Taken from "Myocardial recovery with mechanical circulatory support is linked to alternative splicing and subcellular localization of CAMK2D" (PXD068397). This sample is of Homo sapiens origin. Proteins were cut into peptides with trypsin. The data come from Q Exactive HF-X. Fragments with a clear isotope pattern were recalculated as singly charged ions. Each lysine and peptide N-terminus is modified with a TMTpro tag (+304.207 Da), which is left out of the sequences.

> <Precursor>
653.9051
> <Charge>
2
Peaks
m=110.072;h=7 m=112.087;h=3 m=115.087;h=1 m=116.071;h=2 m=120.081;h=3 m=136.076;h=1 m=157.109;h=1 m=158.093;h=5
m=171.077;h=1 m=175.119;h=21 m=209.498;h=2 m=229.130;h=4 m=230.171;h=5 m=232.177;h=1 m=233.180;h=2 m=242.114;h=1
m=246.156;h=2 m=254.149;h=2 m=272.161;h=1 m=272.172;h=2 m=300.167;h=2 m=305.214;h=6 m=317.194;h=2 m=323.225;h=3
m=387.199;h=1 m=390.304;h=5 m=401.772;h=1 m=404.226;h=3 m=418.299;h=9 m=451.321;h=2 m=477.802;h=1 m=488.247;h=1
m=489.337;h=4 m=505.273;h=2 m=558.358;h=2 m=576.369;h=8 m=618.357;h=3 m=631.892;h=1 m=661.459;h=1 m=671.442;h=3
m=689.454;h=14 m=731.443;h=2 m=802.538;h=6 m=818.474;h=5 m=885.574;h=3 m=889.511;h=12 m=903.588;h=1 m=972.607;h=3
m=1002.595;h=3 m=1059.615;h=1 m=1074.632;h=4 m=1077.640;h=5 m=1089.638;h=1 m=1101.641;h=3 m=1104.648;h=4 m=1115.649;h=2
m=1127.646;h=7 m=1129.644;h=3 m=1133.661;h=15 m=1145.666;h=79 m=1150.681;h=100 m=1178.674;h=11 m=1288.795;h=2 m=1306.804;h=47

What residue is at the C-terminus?
Arginine, written R.

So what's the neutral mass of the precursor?
M = (m/z − 1.00728) × 2 = 1305.796 Da.

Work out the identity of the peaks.
y1 (175.12), y2 (246.16), y3 (317.19), y4 (404.23), y5 (505.27), y6 (618.36), y7 (731.44), y8 (818.47), y9 (889.51), b1 (418.30), b2 (489.34), b3 (576.37), b4 (689.45), b5 (802.54), b6 (903.59), y1-H2O (157.11), y1-NH3 (158.09), y2-NH3 (229.13), y3-NH3 (300.17), y4-NH3 (387.20), y5-NH3 (488.25), b3-H2O (558.36), b4-H2O (671.44), b6-H2O (885.57), b7-H2O (972.61), a1 (390.30), a4 (661.46), p (1306.80), int. ASI-H2O (254.15), int. ASI (272.16), immonium R-NH3 (112.09), whole tag (305.21)

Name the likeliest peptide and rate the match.
LASILTSAAR - 0.99

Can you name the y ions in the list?
y1, y2, y3, y4, y5, y6, y7, y8 and y9.

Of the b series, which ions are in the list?
b1, b2, b3, b4, b5 and b6.

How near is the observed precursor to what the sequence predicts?
We calculate m/z 653.9043, so the error is +1.2 ppm.